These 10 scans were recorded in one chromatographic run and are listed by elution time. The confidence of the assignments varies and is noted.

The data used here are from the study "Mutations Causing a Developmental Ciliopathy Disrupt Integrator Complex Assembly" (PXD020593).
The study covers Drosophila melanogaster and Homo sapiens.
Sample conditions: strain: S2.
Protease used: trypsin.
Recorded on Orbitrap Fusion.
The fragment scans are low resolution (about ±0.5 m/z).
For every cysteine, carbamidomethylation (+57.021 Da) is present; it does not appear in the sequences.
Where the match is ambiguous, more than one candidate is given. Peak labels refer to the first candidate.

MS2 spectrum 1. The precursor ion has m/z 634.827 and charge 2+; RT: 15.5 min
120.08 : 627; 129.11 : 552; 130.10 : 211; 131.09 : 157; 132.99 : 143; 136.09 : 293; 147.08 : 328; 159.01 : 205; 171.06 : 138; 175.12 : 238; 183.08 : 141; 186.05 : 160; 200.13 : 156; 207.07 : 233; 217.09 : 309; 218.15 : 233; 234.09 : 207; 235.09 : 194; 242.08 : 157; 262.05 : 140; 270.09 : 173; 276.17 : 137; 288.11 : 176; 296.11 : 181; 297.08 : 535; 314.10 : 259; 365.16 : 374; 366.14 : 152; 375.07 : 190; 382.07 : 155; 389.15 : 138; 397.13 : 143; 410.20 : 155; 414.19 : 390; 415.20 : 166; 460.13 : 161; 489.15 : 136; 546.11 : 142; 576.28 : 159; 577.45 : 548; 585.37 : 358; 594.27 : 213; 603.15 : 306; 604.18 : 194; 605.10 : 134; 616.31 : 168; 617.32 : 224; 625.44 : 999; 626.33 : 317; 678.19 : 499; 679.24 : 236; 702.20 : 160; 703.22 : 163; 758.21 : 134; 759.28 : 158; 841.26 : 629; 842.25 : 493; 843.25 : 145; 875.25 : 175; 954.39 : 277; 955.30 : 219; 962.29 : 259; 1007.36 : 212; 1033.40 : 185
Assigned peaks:
mz,ion
175.12,y1 +R
414.19,y4 +PAA
577.45,y5 +Y
678.19,y6 +T
841.26,y7 +Y
954.39,y8 +I
186.05,b2 +QG
314.10,b3 +Q
397.13,y4-NH3
296.11,b3-H2O
297.08,b3-NH3
410.20,b4-NH3
625.44,parent-H2O++
136.09,Y immonium
679.24,y6 13C
Ranking:
1. QGQIYTYPAAR isolated at M+1 - probable
Observed mass: 1267.639 Da (M+1 peak); Order not shown by the fragments: Q1-G2, P8-A10

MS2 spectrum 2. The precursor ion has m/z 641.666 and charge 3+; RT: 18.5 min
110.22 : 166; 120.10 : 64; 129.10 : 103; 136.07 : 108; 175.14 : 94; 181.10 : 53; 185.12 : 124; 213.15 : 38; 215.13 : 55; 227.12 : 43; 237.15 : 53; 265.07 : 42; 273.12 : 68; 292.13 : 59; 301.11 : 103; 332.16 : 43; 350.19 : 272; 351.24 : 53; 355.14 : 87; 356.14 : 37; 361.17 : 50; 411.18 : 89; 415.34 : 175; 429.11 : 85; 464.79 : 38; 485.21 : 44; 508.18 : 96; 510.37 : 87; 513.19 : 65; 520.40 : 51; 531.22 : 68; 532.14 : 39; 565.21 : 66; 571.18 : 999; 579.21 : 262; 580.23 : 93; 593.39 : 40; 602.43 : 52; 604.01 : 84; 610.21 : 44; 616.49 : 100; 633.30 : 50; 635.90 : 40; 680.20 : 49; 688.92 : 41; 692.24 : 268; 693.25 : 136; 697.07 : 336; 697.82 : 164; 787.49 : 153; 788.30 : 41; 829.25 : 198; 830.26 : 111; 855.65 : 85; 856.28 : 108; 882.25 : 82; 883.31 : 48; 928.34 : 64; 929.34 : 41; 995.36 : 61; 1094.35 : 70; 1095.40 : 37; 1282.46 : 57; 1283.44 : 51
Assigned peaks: nothing assigned
Ranking: none found
Observed mass: 1921.976 Da

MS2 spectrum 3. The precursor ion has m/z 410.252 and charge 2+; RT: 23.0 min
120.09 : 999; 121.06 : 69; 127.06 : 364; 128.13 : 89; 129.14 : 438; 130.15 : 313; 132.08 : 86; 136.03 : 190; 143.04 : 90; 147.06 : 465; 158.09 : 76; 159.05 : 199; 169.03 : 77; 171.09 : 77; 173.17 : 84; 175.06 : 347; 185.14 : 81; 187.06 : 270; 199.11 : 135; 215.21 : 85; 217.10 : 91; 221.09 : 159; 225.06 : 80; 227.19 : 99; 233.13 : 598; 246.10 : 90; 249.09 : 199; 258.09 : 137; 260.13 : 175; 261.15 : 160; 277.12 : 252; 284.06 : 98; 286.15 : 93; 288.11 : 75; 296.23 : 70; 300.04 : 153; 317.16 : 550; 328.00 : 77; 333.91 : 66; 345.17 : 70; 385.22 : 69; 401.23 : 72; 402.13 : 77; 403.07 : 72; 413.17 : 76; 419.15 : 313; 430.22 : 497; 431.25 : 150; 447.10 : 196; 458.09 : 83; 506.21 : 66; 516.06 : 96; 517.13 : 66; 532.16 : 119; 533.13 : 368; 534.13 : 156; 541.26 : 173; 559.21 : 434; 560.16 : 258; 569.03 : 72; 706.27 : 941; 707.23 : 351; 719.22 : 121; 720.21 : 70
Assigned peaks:
mz,ion
147.06,y1 +K
260.13,y2 +L
317.16,y3 +G
430.22,y4 +L
559.21,y5 +E
706.27,y6 +F
129.14,y1-H2O
413.17,y4-NH3
541.26,y5-H2O
233.13,a2
401.23,parent-H2O++
120.09,F immonium
431.25,y4 13C
707.23,y6 13C
Ranking:
1. IFELGLK - probable
Observed mass: 818.489 Da; Order not shown by the fragments: none

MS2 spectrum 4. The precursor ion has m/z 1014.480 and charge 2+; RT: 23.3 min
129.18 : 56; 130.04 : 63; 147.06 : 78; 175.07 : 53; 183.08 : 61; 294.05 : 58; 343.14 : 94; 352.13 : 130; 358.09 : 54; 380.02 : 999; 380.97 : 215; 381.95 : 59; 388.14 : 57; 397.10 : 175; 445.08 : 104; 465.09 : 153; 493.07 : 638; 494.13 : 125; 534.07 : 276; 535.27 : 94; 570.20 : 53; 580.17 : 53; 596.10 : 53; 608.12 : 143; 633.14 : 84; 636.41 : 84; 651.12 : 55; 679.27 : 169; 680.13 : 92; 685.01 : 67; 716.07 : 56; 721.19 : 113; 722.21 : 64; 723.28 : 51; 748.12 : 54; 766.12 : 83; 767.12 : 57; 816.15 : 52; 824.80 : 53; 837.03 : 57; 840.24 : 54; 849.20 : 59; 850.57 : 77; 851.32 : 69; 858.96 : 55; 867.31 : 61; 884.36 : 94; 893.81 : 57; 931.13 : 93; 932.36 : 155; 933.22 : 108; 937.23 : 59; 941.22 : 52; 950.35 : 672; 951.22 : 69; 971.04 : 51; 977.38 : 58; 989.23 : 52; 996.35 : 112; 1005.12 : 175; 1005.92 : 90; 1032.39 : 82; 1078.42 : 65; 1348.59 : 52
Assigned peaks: nothing assigned
Ranking: not identified
Observed mass: 2026.945 Da

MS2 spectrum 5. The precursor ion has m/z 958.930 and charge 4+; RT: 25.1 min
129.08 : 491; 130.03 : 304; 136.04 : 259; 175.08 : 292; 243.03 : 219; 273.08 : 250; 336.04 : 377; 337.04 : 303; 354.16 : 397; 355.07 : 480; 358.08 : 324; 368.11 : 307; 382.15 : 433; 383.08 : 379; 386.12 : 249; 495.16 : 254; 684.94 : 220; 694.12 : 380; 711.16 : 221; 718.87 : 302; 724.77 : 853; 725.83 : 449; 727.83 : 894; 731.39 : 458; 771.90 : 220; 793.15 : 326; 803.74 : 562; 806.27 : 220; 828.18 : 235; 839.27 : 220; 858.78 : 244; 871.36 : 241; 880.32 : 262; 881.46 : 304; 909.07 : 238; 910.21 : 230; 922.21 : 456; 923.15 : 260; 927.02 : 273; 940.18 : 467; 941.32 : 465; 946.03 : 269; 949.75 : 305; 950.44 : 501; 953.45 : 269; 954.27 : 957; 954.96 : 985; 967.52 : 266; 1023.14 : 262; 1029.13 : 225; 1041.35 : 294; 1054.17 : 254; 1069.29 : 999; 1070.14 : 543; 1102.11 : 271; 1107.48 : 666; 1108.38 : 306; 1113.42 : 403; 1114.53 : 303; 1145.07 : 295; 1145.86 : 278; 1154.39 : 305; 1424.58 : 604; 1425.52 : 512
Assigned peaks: nothing assigned
Ranking: unassigned
Observed mass: 3831.691 Da

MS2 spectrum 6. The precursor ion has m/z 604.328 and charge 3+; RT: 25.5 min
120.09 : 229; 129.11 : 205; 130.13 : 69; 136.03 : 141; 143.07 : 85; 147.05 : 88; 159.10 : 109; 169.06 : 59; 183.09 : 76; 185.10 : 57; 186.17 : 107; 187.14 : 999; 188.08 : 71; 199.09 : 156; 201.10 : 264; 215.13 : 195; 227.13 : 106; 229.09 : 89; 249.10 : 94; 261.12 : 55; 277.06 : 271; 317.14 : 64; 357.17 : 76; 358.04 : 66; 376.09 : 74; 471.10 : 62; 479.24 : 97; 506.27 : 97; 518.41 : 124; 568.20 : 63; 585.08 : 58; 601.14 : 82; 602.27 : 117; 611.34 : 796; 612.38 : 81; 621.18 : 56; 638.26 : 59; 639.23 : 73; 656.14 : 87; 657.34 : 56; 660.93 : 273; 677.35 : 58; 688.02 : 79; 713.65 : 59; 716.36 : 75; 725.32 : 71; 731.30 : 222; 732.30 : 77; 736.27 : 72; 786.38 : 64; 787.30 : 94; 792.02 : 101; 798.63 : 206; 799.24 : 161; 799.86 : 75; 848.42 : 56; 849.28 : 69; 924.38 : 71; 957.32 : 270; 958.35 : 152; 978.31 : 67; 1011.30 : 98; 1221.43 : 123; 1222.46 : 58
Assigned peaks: nothing assigned
Ranking: unidentified
Observed mass: 1809.962 Da

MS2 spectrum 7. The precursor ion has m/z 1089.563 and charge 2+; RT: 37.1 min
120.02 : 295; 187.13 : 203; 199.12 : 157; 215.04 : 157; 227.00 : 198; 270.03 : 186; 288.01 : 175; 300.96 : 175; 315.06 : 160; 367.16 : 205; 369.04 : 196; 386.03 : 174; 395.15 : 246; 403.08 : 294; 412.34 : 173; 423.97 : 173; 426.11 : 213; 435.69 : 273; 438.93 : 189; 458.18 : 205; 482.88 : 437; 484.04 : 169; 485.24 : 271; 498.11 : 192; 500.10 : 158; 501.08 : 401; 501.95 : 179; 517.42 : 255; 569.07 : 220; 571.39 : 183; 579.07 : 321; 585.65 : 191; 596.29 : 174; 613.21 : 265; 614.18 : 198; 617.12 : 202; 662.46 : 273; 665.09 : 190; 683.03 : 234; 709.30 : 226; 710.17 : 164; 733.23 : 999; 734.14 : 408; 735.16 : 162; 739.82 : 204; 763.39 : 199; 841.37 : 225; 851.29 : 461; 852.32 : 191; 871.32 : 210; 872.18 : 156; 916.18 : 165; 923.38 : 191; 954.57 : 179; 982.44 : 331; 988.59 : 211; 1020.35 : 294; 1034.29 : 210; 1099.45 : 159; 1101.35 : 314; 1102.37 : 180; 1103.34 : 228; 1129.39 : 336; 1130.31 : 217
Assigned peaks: nothing assigned
Ranking: no peptide assigned
Observed mass: 2177.111 Da

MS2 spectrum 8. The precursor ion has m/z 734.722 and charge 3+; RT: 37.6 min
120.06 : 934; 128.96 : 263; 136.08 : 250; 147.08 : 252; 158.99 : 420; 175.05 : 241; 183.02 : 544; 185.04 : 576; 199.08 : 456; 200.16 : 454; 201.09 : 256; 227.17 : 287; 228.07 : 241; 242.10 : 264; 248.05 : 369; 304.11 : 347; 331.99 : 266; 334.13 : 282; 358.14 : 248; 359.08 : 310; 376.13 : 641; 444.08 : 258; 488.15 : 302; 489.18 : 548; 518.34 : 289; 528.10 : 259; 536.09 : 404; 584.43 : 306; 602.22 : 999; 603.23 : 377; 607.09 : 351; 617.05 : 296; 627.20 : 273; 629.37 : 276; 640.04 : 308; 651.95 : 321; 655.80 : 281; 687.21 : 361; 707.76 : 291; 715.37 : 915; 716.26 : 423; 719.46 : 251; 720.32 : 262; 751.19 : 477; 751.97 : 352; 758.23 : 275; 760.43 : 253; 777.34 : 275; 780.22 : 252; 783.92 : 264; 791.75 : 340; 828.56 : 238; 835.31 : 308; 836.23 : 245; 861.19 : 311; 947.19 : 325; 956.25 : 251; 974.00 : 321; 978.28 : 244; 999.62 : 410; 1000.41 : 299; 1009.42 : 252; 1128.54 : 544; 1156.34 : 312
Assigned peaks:
mz,ion
147.08,y1 +K
248.05,y2 +T
376.13,y3 +Q
489.18,y4 +I
602.22,y5 +L
715.37,y6 +L
828.56,y7 +L
999.62,y9 +GN
1128.54,y10 +E
158.99,b2 +AS
444.08,b8++
687.21,b13++
128.96,y1-H2O
956.25,b9-H2O
528.10,b10-H2O++
358.14,y3-H2O or y6++
120.06,F immonium
603.23,y5 13C
716.26,y6 13C
Ranking:
1. ASFTFAFDSVEGNLLLIQTK isolated at M+1 - probable
Observed mass: 2201.144 Da (M+1 peak); Order not shown by the fragments: A1-S2, F3-D8, S9-V10, G12-N13

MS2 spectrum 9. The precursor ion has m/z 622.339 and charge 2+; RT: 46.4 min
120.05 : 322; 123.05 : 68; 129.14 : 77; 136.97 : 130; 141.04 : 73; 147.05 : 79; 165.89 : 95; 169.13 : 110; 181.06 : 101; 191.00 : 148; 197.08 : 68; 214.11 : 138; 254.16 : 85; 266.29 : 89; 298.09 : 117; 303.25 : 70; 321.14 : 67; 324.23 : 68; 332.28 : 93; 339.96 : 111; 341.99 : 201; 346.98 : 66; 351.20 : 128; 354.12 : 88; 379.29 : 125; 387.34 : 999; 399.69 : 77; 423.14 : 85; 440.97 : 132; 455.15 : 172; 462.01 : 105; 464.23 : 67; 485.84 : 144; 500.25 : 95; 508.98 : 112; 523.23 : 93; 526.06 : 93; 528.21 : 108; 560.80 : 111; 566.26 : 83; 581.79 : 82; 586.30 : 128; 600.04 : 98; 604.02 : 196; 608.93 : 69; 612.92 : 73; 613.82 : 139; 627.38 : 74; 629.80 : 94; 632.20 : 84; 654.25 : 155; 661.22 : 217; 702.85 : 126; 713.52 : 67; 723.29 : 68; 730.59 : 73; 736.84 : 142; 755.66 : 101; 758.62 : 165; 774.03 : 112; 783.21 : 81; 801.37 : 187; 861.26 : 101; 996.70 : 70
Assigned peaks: nothing assigned
Ranking: unassigned
Observed mass: 1242.663 Da

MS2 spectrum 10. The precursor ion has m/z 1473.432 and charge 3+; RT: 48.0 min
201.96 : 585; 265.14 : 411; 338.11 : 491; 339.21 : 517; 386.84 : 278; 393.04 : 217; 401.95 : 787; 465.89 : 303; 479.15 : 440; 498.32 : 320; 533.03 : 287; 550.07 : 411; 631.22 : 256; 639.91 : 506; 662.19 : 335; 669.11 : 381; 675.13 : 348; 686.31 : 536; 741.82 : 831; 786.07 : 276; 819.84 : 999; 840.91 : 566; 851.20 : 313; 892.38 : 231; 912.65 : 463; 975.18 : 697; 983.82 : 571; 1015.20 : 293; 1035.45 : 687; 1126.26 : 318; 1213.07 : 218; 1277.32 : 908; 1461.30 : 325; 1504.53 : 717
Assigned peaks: nothing assigned
Ranking: none found
Observed mass: 4417.274 Da